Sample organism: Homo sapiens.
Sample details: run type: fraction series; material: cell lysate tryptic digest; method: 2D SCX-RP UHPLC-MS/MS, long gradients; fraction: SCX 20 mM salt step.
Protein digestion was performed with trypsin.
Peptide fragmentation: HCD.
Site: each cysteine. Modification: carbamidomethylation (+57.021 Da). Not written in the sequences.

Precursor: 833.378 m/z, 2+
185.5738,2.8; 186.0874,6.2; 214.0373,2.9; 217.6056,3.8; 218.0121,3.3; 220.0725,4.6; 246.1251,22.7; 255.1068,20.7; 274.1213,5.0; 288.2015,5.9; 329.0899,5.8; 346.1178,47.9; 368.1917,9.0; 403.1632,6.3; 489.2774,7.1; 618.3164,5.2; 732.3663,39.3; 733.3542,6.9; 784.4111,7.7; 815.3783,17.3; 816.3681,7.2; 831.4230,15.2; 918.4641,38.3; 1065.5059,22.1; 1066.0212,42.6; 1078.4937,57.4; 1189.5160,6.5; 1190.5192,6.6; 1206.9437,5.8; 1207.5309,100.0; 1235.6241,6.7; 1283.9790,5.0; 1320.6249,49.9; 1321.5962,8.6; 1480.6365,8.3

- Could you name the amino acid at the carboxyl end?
  Arginine, R.

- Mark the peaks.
  y2 288.2015
y4 489.2774
y5 618.3164
y6 732.3663
y7 831.4230
y8 918.4641
y9 1078.4937
y10 1207.5309
y11 1320.6249
y12 1480.6365
b2 186.0874
b3 346.1178
y10-H2O 1189.5160
y10-NH3 1190.5192
b3-NH3 329.0899
int CI-CO 246.1251
int CI 274.1213
int CIE 403.1632

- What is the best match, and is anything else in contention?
  NACIECSVNQ(deam)NSIR
Estimated confidence: highly likely, 85%
Alternative assignments: NACIECSVN(deam)QNSIR [less likely, 10%]
The fragments leave the site open.

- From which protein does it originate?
  Ataxin-10 (ATXN10, Q9UBB4), residues 90 to 103.

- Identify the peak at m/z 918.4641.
  m/z 918.4641 represents y8, namely the last 8 residues (SVNQNSIR), charge 1+.